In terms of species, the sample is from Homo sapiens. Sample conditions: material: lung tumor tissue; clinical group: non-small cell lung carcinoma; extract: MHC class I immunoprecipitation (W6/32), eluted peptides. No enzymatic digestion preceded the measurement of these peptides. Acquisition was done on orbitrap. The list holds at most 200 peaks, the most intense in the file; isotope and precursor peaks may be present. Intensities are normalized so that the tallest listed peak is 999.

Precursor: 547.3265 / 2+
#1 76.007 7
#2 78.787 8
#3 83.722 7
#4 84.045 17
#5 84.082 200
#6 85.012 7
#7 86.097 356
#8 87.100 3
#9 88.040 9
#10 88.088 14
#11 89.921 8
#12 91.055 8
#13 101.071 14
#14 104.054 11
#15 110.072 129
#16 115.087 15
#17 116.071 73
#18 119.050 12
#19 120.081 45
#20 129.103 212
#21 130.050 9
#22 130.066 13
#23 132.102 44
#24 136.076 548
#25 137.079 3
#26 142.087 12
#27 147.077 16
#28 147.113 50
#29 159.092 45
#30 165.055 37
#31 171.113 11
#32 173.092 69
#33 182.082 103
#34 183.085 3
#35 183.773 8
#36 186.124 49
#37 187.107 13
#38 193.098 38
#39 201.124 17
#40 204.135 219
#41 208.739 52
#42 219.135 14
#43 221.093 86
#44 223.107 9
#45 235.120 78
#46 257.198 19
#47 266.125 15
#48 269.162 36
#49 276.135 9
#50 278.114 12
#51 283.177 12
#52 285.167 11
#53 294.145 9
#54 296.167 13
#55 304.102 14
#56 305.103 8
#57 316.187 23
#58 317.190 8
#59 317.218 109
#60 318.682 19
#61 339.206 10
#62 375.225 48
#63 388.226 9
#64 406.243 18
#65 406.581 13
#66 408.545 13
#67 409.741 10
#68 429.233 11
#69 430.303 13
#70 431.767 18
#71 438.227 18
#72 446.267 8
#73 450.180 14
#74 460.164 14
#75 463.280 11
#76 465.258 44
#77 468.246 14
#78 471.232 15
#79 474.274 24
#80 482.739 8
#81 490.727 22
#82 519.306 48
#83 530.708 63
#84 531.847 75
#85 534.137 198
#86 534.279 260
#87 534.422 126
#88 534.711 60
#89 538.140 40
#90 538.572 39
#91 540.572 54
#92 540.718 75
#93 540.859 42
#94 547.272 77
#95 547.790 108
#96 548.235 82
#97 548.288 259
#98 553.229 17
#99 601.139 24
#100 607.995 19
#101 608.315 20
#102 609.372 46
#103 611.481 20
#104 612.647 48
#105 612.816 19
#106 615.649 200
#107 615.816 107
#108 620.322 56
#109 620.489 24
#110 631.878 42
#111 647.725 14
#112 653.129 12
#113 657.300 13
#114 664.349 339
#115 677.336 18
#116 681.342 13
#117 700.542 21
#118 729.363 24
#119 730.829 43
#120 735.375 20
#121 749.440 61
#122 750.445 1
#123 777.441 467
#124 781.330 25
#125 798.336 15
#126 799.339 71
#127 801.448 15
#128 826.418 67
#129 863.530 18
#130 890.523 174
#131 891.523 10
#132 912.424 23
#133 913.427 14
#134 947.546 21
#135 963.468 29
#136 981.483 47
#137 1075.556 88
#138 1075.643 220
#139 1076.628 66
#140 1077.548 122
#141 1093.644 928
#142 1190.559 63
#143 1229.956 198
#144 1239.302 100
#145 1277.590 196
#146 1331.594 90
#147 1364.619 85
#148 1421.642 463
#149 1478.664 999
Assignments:
m/z 84.045: E-H2O immonium
m/z 84.082: K-NH3 immonium
m/z 86.097: L/I immonium
m/z 87.100: L/I immonium M+1
m/z 101.071: a_1
m/z 110.072: H immonium
m/z 129.103: y_1-H2O
m/z 147.113: y_1
m/z 186.124: y_2-H2O
m/z 187.107: y_2-NH3
m/z 204.135: y_2
m/z 285.167: b_2
m/z 317.218: y_3
m/z 430.303: y_4
m/z 474.274: b_8++
m/z 664.349: b_5
m/z 749.440: a_6
m/z 750.445: a_6 M+1
m/z 777.441: b_6
m/z 890.523: b_7
m/z 891.523: b_7 M+1
m/z 947.546: b_8
m/z 1093.644: parent
Sequence: QRIEHLIGK
How sure: likely, 80%
Next best: none